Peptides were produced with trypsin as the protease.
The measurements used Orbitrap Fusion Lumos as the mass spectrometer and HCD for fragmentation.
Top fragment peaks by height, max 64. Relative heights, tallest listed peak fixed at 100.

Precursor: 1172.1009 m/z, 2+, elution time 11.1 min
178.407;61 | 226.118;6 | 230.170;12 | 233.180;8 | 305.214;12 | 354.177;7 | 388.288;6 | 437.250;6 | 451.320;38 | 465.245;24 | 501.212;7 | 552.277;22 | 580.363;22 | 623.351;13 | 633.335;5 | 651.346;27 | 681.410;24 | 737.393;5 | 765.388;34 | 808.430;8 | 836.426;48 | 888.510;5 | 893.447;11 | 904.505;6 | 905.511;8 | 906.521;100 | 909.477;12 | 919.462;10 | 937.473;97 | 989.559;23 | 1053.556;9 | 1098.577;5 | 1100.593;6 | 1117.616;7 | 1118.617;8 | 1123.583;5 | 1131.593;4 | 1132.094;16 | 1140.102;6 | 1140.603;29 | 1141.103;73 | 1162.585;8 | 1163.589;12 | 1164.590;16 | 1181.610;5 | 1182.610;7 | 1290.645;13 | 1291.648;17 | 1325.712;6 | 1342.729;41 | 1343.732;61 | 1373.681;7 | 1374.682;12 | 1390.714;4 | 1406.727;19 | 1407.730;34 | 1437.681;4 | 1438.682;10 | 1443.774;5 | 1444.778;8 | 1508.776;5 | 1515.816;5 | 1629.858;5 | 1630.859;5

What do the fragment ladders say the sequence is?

From precursor m/z 1172.1009 and charge 2+, the neutral mass comes to 2342.187 Da.

y ladder from the C-terminus, baseline water + proton = 19.018:
y1 451.320: +432.302 = K(+304.21)
y2 580.363: +129.043 = E
y3 681.410: +101.047 = T
y5 906.521: +225.111 = possibly P + Q (order not shown)
y6 1053.556: +147.035 = M(+15.99)
y7 1181.610: +128.054 = Q
y9 1406.727: +225.117 = possibly P + Q (order not shown)
Delta (MH+ - last y): 936.47 = a gap of unknown composition

b series, reading in from the N-terminus, initial value a proton (1.007):
b1 465.245: +464.238 = C(+57.02) with the terminal +304.21
b2 552.277: +87.032 = S
b3 651.346: +99.069 = V
b4 765.388: +114.042 = N
b5 836.426: +71.038 = A
b6 937.473: +101.047 = T
b8 1162.585: +225.112 = possibly P + Q (order not shown)
b9 1290.645: +128.060 = Q
b10 1437.681: +147.036 = M(+15.99)

What the steps support is [TMTpro]-C[Carbamidomethyl]SVNAT(225.112 Da)QM[Oxidation](225.111 Da)TEK[TMTpro]; they leave the rest open.

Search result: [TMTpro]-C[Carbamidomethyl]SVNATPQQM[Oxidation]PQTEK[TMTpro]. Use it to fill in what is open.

225.112: PQ, 225.111 by calculation
225.111: PQ, 225.111 by calculation
The peptide's calculated mass is 2342.186 Da.

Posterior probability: 99%
Fragment annotation: 451.320 y1, 580.363 y2, 681.410 y3, 906.521 y5, 1053.556 y6, 1181.610 y7, 1406.727 y9, 465.245 b1, 552.277 b2, 651.346 b3, 765.388 b4, 836.426 b5, 937.473 b6, 1162.585 b8, 1290.645 b9, 1437.681 b10, 888.510 y5-H2O, 989.559 y6-CH4SO, 1117.616 y7-CH4SO, 1164.590 y7-NH3, 1342.729 y9-CH4SO, 1443.774 y10-CH4SO, 633.335 b3-H2O, 919.462 b6-H2O, 1373.681 b10-CH4SO, 437.250 a1, 623.351 a3, 737.393 a4, 808.430 a5, 909.477 a6, 1140.102 precursor-CH4SO^2, 1163.589 precursor-NH3^2, 226.118 int PQ, 354.177 int PQQ, 501.212 int PQQM[Oxidation], 305.214 whole tag, 1118.617 y7-CH4SO M+1, 1182.610 y7 M+1, 1291.648 b9 M+1, 1343.732 y9-CH4SO M+1, 1374.682 b10-CH4SO M+1